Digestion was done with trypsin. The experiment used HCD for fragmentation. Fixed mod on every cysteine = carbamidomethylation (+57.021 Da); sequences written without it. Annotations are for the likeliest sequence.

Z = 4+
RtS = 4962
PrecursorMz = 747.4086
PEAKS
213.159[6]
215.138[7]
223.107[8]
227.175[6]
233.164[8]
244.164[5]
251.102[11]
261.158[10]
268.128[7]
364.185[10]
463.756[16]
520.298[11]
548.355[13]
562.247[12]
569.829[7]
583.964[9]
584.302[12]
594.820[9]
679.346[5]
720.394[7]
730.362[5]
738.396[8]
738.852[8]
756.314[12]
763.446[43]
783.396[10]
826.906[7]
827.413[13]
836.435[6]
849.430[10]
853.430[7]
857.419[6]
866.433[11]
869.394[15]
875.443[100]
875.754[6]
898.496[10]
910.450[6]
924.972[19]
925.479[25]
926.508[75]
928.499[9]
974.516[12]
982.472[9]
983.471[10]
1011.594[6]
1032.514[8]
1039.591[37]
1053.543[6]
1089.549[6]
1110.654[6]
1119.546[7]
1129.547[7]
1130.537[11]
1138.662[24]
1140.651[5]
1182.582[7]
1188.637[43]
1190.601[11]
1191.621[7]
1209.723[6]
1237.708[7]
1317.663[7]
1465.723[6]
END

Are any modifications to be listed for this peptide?
No reportable modification.

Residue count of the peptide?
Number of residues: 26.

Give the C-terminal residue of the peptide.
R, that is, arginine.

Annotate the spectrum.
875.44 is y15 2+, 926.51 is b8, 1188.64 is y10, 763.45 is b7, 1039.59 is b9, 925.48 is y16 2+ isotope, 1138.66 is b10, 924.97 is y16 2+, 463.76 is b8 2+, 548.36 is y4, 827.41 is y14 2+ isotope, 562.25 is int(PSTFE), 974.52 is y17 2+, 584.30 is y15 3+ isotope, 520.30 is b9 2+, 866.43 is y15-H2O 2+, 261.16 is int(FL), 849.43 is y7, 783.40 is y13 2+, 583.96 is y15 3+, 594.82 is y10 2+, 233.16 is int(FL-CO), 720.39 is y6, 826.91 is y14 2+, 1317.66 is y11, 1237.71 is b11, 569.83 is b10 2+, 213.16 is int(IV), 836.44 is y22 3+, 1011.59 is a9, 227.18 is int(LL), 1209.72 is a11

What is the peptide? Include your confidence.
IRLPPGEYIVVPSTFEPNKEGDFLLR
Chance of being right: 0.99
Alternatives: nothing close

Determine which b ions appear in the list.
b7, b8, b9, b10 and b11.